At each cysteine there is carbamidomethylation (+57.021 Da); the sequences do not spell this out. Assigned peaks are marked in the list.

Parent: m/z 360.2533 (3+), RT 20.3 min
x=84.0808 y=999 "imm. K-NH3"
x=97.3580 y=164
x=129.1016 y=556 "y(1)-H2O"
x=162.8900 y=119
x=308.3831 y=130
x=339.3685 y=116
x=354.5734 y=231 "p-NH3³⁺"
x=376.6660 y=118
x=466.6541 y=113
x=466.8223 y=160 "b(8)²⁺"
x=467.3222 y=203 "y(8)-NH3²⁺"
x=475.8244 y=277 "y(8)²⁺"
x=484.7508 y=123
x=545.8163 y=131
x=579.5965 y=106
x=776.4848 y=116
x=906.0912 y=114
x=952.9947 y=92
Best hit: KPKKPKKPK (confidence 0.90)
Mods: none
Calculated mass: 1077.7386 Da
Precursor mass error: -0.5 ppm
Protein's organism: Pseudomonas putida
Neutral mass: 1077.738 Da
Residues whose order the peaks leave open: P2-P8

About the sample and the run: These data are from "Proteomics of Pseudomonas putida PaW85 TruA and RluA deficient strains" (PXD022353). Sample: Pseudomonas putida KT2440. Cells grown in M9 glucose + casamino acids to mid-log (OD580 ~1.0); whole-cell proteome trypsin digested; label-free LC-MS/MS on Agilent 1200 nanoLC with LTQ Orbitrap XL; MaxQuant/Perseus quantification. Proteins were proteolysed with trypsin. Note that the instrument was LTQ Orbitrap XL.